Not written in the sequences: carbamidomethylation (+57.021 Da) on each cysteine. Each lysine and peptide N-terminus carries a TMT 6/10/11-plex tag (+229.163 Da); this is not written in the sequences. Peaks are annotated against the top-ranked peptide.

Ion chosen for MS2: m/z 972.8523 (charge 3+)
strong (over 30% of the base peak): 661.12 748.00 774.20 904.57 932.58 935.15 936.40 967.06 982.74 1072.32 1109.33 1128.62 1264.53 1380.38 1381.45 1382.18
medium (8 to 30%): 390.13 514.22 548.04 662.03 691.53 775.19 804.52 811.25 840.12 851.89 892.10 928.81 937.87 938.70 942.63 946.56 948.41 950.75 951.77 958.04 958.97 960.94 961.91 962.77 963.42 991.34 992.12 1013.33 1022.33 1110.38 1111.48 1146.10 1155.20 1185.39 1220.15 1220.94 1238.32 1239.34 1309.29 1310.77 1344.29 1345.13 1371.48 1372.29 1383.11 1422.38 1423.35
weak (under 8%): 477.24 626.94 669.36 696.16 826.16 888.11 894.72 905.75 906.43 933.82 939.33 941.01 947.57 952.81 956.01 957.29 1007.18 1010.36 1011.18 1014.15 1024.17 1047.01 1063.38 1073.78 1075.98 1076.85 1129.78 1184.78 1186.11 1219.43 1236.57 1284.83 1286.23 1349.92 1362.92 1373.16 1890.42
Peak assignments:
390.13  b1
477.24  b2
514.22  b7++
548.04  b3
626.94  b9++
661.12  b4
662.03  b4 13C
696.16  y6
748.00  b11++
774.20  b5
775.19  b5 13C
804.52  b12++
840.12  b13++
904.57  b14++
935.15  y9
936.40  y18-H2O++
948.41  b15++
967.06  precursor-H2O+++
991.34  b16++
1010.36  b7-NH3
1022.33  y10
1072.32  y20++
1109.33  y11
1110.38  y11 13C
1128.62  y21++
1185.39  y22++
1220.94  y23++
1238.32  y12
1264.53  y24++
1284.83  b22++
1309.29  y13
1371.48  b24++
1422.38  y14
1423.35  y14 13C
Possible identities: {"CSALIPRPQLELAESSPAASFLSSR": 0.99}
Modifications: only the fixed ones | Formula: C124[13C]4H211N34[15N]O40S | Matched intensity: 51% | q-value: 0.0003 | Source protein: 2-(3-amino-3-carboxypropyl)histidine synthase subunit 2 (Dph2, Q9CR25) | Location: 431-455 | Measured neutral mass: 2915.535 Da | Order taken from the database: P6-R7, P8-Q9, L10-E11, P17-A19, S20-L22

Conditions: Species sampled: Mus musculus. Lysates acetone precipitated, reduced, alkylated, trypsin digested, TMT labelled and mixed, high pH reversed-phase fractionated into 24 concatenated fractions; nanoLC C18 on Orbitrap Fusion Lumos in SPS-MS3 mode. Digested with trypsin. Acquired with CID fragmentation. Fragment masses are of low resolution, good to about 0.5 m/z.